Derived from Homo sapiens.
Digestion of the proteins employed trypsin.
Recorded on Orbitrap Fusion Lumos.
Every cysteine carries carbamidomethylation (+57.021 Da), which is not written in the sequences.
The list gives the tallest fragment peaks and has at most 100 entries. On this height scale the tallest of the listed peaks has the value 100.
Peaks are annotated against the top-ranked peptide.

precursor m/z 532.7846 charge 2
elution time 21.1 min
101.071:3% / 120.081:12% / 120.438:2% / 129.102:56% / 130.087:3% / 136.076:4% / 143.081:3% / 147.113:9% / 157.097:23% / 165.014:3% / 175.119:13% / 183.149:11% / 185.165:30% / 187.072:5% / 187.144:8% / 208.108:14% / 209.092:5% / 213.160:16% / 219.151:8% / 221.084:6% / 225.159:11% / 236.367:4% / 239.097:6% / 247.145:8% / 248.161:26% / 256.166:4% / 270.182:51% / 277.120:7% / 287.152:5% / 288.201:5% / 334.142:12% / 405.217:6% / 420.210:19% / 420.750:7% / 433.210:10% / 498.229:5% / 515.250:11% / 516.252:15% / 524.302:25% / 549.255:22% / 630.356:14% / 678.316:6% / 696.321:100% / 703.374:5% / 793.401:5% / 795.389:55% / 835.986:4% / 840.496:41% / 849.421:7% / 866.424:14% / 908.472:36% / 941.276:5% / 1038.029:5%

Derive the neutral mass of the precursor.
In daltons, 1063.555, from (m/z − 1.00728) × 2.

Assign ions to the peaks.
147.113 = y1 +K; 248.161 = y2 +T; 420.210 = y4 +GD; 549.255 = y5 +E; 696.321 = y6 +F; 795.389 = y7 +V; 908.472 = y8 +L; 157.097 = b2 +GV; 270.182 = b3 +L; 130.087 = y1-17; 678.316 = y6-18; 129.102 = a2; 185.165 = internal VL-28; 187.072 = internal EG; 213.160 = internal VL; 219.151 = internal VF-28; 247.145 = internal VF; 277.120 = internal FE; 334.142 = internal FEG; 433.210 = internal VFEG; 120.081 = immonium F

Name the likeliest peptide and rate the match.
GVLVFEGDTK
Assignment confidence: 0.99